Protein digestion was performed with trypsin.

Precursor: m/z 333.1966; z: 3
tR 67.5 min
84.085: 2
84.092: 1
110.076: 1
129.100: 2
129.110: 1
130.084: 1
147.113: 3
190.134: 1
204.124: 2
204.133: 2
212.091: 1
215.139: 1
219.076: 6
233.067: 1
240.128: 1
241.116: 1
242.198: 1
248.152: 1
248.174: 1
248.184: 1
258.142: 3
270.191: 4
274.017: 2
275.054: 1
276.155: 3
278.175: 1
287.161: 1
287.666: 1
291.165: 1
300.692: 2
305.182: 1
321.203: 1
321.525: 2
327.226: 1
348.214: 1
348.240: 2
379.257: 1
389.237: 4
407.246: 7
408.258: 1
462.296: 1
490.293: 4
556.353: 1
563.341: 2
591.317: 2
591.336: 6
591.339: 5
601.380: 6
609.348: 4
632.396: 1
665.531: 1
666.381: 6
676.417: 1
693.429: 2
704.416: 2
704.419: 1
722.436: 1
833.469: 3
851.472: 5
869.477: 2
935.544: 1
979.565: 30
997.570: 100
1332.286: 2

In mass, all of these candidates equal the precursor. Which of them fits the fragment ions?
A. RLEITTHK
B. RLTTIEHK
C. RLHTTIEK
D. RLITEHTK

Chosen: C (RLHTTIEK).

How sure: 99%
Fragment ions: 147.113 = y1 | 276.155 = y2 | 389.237 = y3 | 490.293 = y4 | 591.336 = y5 | 270.191 = b2 | 407.246 = b3 | 204.133 = b3²⁺ | 609.348 = b5 | 305.182 = b5²⁺ | 722.436 = b6 | 851.472 = b7 | 129.100 = y1-H2O | 130.084 = y1-NH3 | 258.142 = y2-H2O | 287.161 = y5-H2O²⁺ | 287.666 = y5-NH3²⁺ | 704.419 = b6-H2O | 833.469 = b7-H2O | 129.110 = a1 | 242.198 = a2 | 379.257 = a3 | 997.570 = precursor